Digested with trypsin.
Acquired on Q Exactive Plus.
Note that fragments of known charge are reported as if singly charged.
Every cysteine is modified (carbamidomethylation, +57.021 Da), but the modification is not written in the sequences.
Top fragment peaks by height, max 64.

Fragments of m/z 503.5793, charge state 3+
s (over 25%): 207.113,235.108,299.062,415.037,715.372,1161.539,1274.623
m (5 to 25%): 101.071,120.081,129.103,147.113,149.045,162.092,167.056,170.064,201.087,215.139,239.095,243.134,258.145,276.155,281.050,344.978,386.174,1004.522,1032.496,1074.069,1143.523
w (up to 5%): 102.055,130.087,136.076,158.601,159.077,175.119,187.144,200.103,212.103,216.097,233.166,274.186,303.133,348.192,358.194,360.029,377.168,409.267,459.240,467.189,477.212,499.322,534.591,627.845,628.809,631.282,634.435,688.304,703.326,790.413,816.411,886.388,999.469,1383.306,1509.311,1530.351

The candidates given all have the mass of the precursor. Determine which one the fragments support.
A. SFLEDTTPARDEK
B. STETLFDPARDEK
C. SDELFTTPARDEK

A. How many b and y ions does each candidate match? 10 for A, 4 for B and 6 for C.

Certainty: very high, 99%
Peak labels: 102.055 is immonium E, 120.081 is immonium F, 129.103 is y1-H2O, 130.087 is y1-NH3, 147.113 is y1, 207.113 is a2, 215.139 is int(LE-CO), 235.108 is b2, 243.134 is int(LE), 258.145 is y2-H2O, 276.155 is y2, 348.192 is b3, 358.194 is y6 2+, 459.240 is y8 2+, 628.809 is y11-H2O 2+, 715.372 is y6, 1032.496 is y9, 1143.523 is y10-H2O, 1161.539 is y10, 1274.623 is y11